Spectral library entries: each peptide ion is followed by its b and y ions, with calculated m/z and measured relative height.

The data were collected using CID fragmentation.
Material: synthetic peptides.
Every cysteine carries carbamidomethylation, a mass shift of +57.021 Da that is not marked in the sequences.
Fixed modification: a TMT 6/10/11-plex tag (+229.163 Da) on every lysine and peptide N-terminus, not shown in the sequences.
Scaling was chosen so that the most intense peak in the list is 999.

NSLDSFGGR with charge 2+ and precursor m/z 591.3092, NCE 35
289.162	10	y3+
344.213	60	b1+
419.706	20	y8++
431.245	50	b2+
436.230	20	y4+
523.262	999	y5+
544.329	60	b3+
638.289	40	y6+
659.356	919	b4+
746.388	70	b5+
751.373	30	y7+
838.405	70	y8+
893.457	60	b6+
950.478	50	b7+
1007.500	60	b8+

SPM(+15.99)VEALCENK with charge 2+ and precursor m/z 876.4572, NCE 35
317.202	999	b1+
490.319	999	y2+
718.360	999	y10++
779.392	999	y4+
789.401	500	b5+
892.476	500	y5+
963.513	999	y6+
1092.556	500	y7+
1435.712	999	y10+

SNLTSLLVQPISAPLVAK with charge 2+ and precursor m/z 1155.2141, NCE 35
376.276	50	y1+
431.245	40	b2+
447.313	110	y2+
544.329	70	b3+
546.381	60	y3+
626.895	20	y10++
645.377	100	b4+
732.409	180	b5+
732.971	40	y12++
756.518	410	y5+
827.555	240	y6+
845.493	400	b6+
914.587	210	y7+
940.095	20	y16++
958.577	669	b7+
1027.671	40	y8+
1057.646	749	b8+
1124.724	999	y9+
1185.704	719	b9+
1252.783	310	y10+
1282.757	10	b10+
1351.851	260	y11+
1395.841	80	b11+
1464.935	170	y12+
1482.873	50	b12+
1553.910	60	b13+
1578.019	40	y13+
1665.051	40	y14+
1764.047	10	b15+
1766.099	30	y15+
1863.115	30	b16+
1934.152	20	b17+

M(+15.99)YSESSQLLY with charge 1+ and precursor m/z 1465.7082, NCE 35
540.269	20	b2+
627.301	20	b3+
756.344	70	b4+
843.376	50	b5+
930.408	60	b6+
1058.466	290	b7+
1089.510	20	y9+
1171.550	629	b8+
1284.634	999	b9+

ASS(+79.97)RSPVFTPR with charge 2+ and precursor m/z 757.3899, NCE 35
272.172	350	y2+
301.207	120	b1+
310.182	20	y5++
373.219	210	y3+
388.239	100	b2+
399.689	30	b5++
402.224	70	y7++
448.215	40	b6++
480.275	60	y8++
497.750	50	b7++
520.288	190	y4+
555.238	90	b3+
563.774	140	y9++
571.284	170	b8++
607.290	60	y10++
619.356	100	y5+
621.808	240	b9++
670.334	260	b10++
711.339	470	b4+
716.409	999	y6+
798.371	120	b5+
803.441	350	y7+
895.424	70	b6+
959.542	330	y8+
994.492	270	b7+
1126.541	140	y9+
1141.560	240	b8+
1213.573	90	y10+
1242.608	200	b9+
1339.661	210	b10+

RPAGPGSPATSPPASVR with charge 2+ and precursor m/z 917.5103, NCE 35
361.219	20	y3+
386.271	290	b1+
432.257	10	y4+
475.274	10	b8++
483.324	10	b2+
510.793	30	b9++
529.309	30	y5+
554.361	30	b3+
561.317	20	b10++
604.833	50	b11++
611.383	50	b4+
612.323	30	y13++
626.362	310	y6+
640.833	10	y14++
653.359	20	b12++
701.886	30	b13++
708.435	10	b5+
713.394	100	y7+
724.878	70	y16++
737.404	140	b14++
765.457	60	b6+
780.920	230	b15++
814.442	50	y8+
830.454	160	b16++
852.489	90	b7+
885.479	30	y9+
982.532	280	y10+
1020.579	60	b9+
1069.564	60	y11+
1121.626	70	b10+
1126.585	30	y12+
1208.658	310	b11+
1223.638	120	y13+
1280.659	110	y14+
1305.711	10	b12+
1351.696	30	y15+
1448.749	999	y16+
1473.801	30	b14+
1560.833	30	b15+
1659.902	160	b16+

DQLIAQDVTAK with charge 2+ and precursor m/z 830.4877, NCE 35
345.197	280	b1+
376.276	290	y1+
445.761	60	y6++
447.313	220	y2+
473.256	350	b2+
548.361	370	y3+
586.340	609	b3+
647.429	999	y4+
699.424	789	b4+
762.456	320	y5+
770.461	390	b5+
890.514	280	y6+
898.520	240	b6+
961.552	819	y7+
1013.547	829	b7+
1074.636	390	y8+
1112.615	210	b8+
1187.720	140	y9+
1213.663	120	b9+
1284.700	120	b10+
1315.778	180	y10+

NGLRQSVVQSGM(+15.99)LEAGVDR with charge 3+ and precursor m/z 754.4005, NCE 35
517.273	500	y5+
542.327	250	b8++
606.357	500	b9++
649.873	250	b10++
678.383	250	b11++
872.964	749	b14++
986.528	500	b17++
1044.041	999	b18++